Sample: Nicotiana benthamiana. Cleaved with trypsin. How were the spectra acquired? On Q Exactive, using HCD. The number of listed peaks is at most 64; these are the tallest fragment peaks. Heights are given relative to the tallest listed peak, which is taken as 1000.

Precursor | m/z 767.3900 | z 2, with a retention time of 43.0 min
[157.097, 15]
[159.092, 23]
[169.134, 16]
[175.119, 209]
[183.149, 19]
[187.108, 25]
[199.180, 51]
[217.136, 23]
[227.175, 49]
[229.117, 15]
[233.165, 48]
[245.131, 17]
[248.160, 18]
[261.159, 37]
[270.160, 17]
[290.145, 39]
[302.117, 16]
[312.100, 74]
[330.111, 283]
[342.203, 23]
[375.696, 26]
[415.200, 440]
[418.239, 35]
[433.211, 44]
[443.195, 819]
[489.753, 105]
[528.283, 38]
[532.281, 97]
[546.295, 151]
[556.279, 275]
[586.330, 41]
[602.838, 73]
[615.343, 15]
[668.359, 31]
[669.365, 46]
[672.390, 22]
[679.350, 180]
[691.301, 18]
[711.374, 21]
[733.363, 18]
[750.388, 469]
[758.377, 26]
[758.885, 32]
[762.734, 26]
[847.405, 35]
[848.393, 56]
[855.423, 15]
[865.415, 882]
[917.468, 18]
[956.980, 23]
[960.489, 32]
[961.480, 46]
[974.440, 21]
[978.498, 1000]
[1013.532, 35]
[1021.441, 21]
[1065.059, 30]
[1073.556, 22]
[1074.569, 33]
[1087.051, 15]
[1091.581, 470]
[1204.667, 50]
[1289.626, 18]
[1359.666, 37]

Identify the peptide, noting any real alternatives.
1. [-17.0265]-QSMLLLDAFNKDR: 99%

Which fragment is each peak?
  175.119 y1
  199.180 internal-LL-CO
  217.136 internal-ML-CO
  227.175 internal-LL
  229.117 internal-LD
  245.131 internal-ML
  290.145 y2
  302.117 a3
  312.100 b3-H2O
  330.111 b3
  342.203 internal-LLD
  375.696 y6++
  415.200 a4
  418.239 y3
  433.211 y7++
  443.195 b4
  489.753 y8++
  528.283 a5
  532.281 y4
  546.295 y9++
  556.279 b5
  602.838 y10++
  668.359 y11++
  669.365 b6
  679.350 y5
  733.363 y6-NH3
  750.388 y6
  758.377 parent-H2O++
  758.885 parent-H2O++ 13C
  847.405 y7-H2O
  848.393 y7-NH3
  855.423 b8
  865.415 y7
  960.489 y8-H2O
  961.480 y8-NH3
  978.498 y8
  1091.581 y9
  1204.667 y10
  1359.666 b12

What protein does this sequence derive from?
RNA-binding protein Luc7-like 2 isoform X1 (LOC104233701, A0A1U7X6Y9, Nicotiana sylvestris), residues 171 to 183 (other genes whose proteins hold it: 1).

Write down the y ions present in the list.
y1, y2, y3, y4, y5, y6, y7, y8, y9, y10 and y11.

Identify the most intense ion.
The ion y8 gives the peak at m/z 978.498; it corresponds to the last 8 residues (LDAFNKDR), charge 1+.